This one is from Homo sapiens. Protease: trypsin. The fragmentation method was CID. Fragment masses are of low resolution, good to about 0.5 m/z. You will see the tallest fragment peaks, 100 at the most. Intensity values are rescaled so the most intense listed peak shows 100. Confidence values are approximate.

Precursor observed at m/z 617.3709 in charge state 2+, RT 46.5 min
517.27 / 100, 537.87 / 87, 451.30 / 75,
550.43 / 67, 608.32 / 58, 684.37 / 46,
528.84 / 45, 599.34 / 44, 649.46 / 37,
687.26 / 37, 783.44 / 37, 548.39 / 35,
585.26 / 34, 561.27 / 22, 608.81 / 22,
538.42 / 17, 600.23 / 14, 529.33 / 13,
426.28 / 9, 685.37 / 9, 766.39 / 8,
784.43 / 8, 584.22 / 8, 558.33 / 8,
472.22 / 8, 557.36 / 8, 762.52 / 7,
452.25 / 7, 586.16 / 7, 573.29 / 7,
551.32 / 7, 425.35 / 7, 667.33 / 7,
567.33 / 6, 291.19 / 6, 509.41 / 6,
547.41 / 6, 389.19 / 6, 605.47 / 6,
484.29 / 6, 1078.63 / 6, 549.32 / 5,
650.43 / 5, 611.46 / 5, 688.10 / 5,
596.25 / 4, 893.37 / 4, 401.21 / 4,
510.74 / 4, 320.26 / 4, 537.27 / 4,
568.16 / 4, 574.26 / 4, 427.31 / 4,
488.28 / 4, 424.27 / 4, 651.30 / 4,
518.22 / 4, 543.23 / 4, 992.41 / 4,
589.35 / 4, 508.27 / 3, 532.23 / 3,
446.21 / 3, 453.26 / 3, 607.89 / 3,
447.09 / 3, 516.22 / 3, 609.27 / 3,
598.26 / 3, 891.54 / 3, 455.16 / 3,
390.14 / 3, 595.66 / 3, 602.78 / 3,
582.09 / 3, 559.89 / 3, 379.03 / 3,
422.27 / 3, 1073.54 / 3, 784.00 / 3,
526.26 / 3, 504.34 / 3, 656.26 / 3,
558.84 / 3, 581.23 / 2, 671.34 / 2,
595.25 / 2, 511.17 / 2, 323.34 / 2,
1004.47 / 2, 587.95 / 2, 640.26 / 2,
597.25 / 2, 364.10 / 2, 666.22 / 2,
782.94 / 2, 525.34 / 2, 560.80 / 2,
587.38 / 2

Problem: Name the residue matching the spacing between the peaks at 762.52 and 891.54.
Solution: The spacing of 129.02 matches glutamate (E), whose residue mass is 129.04.

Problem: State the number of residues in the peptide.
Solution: The peptide is 8 residues long.

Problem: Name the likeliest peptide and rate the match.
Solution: NVEEIVVK(tmtpro), probability 0.99

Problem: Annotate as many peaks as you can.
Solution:
y1: 451.30
y2: 550.43
prec-H2O²⁺: 608.32
b6: 684.37
y3: 649.46
b7: 783.44
b5: 585.26
b6 M+1: 685.37
b7-NH3: 766.39
b4: 472.22
y4: 762.52
y1 M+1: 452.25
b5 M+1: 586.16
y2 M+1: 551.32
b6-NH3: 667.33
b5-H2O: 567.33
y3 M+1: 650.43
y5: 891.54
b4-NH3: 455.16

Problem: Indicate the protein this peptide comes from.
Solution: HEAT repeat-containing protein 1 (HEATR1, Q9H583), residues 1371 to 1378; it is shared, with other genes numbering 1.

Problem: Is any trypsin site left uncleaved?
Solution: Zero missed sites.

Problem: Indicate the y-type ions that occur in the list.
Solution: y1, y2, y3, y4 and y5.

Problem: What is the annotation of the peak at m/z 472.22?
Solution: The signal at m/z 472.22 corresponds to b4, namely the first 4 residues (NVEE), charge 1+.